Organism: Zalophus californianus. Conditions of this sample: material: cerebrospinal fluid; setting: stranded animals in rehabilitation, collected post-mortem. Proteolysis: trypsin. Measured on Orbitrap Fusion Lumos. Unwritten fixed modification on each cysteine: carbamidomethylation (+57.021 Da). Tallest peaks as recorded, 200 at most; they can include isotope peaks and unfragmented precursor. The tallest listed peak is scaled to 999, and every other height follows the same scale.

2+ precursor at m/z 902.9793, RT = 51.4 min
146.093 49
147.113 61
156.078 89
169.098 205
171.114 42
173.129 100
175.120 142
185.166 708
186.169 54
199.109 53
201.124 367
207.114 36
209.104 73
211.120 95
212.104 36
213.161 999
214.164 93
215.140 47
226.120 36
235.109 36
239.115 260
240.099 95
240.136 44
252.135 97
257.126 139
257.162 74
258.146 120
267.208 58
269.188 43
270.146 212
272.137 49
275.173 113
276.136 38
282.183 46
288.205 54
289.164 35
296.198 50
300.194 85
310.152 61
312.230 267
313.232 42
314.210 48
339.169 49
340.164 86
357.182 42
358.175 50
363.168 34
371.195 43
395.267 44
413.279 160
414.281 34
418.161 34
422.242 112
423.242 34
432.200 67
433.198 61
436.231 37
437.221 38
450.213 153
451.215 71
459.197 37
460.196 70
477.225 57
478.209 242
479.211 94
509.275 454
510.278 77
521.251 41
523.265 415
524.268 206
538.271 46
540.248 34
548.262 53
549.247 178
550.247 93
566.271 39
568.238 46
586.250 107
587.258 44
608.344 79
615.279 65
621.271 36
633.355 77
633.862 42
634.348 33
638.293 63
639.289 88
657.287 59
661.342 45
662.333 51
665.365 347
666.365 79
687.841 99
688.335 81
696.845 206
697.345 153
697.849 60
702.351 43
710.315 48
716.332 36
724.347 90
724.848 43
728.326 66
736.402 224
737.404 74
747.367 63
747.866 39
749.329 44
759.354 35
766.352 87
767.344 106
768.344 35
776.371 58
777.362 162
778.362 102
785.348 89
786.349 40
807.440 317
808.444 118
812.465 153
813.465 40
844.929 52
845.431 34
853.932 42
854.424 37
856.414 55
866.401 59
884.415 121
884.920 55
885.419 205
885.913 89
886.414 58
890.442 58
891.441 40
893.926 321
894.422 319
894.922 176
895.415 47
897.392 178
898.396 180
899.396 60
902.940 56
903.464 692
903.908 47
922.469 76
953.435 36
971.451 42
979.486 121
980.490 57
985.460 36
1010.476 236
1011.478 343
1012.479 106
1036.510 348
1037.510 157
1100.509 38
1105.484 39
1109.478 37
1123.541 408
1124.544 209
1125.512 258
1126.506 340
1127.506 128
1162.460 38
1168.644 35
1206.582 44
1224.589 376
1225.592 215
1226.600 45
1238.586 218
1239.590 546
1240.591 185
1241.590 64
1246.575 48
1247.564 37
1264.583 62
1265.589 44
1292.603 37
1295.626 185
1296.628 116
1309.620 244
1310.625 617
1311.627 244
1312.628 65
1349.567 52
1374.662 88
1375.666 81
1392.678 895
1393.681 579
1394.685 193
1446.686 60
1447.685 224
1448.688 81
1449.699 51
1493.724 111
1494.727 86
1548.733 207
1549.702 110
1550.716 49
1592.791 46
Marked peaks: 147.113 y1, 275.173 y2, 422.242 y3, 509.275 y4, 608.344 y5, 665.365 y6, 736.402 y7, 807.440 y8, 922.469 y9, 979.486 y10, 1036.510 y11, 1123.541 y12, 1224.589 y13, 1295.626 y14, 1392.678 y15, 696.845 y15++, 1493.724 y16, 747.367 y16++, 1592.791 y17, 213.161 b2, 312.230 b3, 413.279 b4, 257.162 y2-H2O, 258.146 y2-NH3, 1206.582 y13-H2O, 1374.662 y15-H2O, 687.841 y15-H2O++, 395.267 b4-H2O, 185.166 a2, 169.098 internal PA, 171.114 internal TP-CO, 173.129 internal VT-CO, 199.109 internal TP, 201.124 internal VT, 207.114 internal SF-CO, 235.109 internal SF, 252.135 internal TPA-H2O, 270.146 internal TPA, 276.136 internal FQ, 282.183 internal VVT-H2O, 300.194 internal VVT, 363.168 internal SFQ, 371.195 internal TPAT, 186.169 a2 13C, 214.164 b2 13C, 313.232 b3 13C, 414.281 b4 13C, 423.242 y3 13C, 510.278 y4 13C, 666.365 y6 13C, 697.345 y15++ 13C, 697.849 y15++ 13C2, 737.404 y7 13C, 747.866 y16++ 13C, 808.444 y8 13C, 980.490 y10 13C, 1037.510 y11 13C, 1124.544 y12 13C, 1225.592 y13 13C, 1226.600 y13 13C2, 1296.628 y14 13C, 1375.666 y15-H2O 13C, 1393.681 y15 13C, 1394.685 y15 13C2, 1494.727 y16 13C
Candidate: LVVTPATSGGDAAGVSFQK
Confidence: high, 99%
Chemical formula: C79H129N21O27; Mass error: +4.1 ppm; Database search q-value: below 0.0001; Organism: Zalophus californianus; Precursor neutral mass: 1803.944 Da; Order not fixed by the main ion series: L1-V2
Likely interfering peptide: QQTHALDIMQDSFNR, 2+, precursor 902.43. Ions: 175.120 y1, 257.126 b2, 289.164 y2, 358.175 b3, 436.231 y3, 523.265 y4, 566.271 b5, 638.293 y5, 766.352 y6, 897.392 y7, 1010.476 y8, 1125.512 y9, 1238.586 y10, 1309.620 y11, 1446.686 y12